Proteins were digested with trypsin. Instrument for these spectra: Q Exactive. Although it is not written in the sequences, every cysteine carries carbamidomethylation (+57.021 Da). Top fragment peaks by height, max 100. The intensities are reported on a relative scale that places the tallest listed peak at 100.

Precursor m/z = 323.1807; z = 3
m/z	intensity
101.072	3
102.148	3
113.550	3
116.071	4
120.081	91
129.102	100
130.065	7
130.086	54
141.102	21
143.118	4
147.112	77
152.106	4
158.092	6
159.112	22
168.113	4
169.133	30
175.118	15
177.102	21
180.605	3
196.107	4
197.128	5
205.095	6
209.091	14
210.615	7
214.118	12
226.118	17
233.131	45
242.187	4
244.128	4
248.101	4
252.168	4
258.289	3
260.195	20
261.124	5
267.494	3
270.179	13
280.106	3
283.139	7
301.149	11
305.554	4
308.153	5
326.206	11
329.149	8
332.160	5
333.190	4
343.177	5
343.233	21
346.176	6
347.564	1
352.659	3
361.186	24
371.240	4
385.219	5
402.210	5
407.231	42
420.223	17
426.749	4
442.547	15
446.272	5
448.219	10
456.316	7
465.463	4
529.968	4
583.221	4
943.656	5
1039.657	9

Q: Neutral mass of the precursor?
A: Neutral mass: 966.520 Da; formula: (m/z − 1.00728) × 3.

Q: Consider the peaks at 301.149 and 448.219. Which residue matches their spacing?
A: Gap: 147.070 | Match: phenylalanine (F) | Residue mass: 147.068

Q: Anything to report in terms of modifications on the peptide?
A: Modified: yes (oxidation on M6).

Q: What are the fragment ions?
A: 147.112 (y1) | 260.195 (y2) | 407.231 (y3) | 426.749 (y7^2) | 244.128 (b2) | 301.149 (b3) | 448.219 (b4) | 129.102 (y1-18) | 130.086 (y1-17) | 242.187 (y2-18) | 343.233 (y3-64) | 456.316 (y4-64) | 226.118 (b2-18) | 283.139 (b3-18) | 402.210 (b7-18^2) | 420.223 (a4) | 333.190 (internal KGF) | 446.272 (internal KGFI) | 120.081 (imm. F)

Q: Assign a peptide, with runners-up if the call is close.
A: DKGFIM(+15.99)IK, firm, 99%

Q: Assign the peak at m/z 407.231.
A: That's y3 at m/z 407.231, in other words the last 3 residues (MIK), charge 1+.

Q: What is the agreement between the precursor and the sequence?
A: -0.6 ppm, based on a calculated m/z of 323.1809.